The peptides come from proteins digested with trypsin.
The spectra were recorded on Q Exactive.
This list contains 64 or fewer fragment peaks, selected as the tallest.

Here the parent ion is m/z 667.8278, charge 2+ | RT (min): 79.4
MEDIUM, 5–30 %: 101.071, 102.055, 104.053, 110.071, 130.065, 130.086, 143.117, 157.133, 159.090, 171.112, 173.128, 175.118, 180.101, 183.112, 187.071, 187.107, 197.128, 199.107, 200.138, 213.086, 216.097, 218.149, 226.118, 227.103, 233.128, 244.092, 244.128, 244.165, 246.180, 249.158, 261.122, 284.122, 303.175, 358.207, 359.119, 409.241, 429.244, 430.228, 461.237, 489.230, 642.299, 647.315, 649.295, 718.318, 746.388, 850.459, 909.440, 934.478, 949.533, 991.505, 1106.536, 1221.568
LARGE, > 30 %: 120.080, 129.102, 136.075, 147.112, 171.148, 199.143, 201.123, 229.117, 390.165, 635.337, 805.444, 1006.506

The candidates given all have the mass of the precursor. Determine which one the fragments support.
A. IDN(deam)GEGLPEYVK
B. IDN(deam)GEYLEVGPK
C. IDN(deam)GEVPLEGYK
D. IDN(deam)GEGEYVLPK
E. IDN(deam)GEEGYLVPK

Result: A, IDN(deam)GEGLPEYVK.

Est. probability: 0.99
Assigned peaks:
| m/z | ion |
|---|---|
| 102.055 | imm E |
| 129.102 | y1-H2O |
| 130.086 | y1-NH3 |
| 136.075 | imm Y |
| 147.112 | y1 |
| 201.123 | a2 |
| 229.117 | b2 |
| 244.092 | int GEG |
| 246.180 | y2 |
| 359.119 | int N(deam)GEG |
| 390.165 | int PEY |
| 409.241 | y3 |
| 489.230 | int PEYV |
| 635.337 | y5 |
| 805.444 | y7 |
| 934.478 | y8 |
| 991.505 | y9 |
| 1106.536 | y10 |
| 1221.568 | y11 |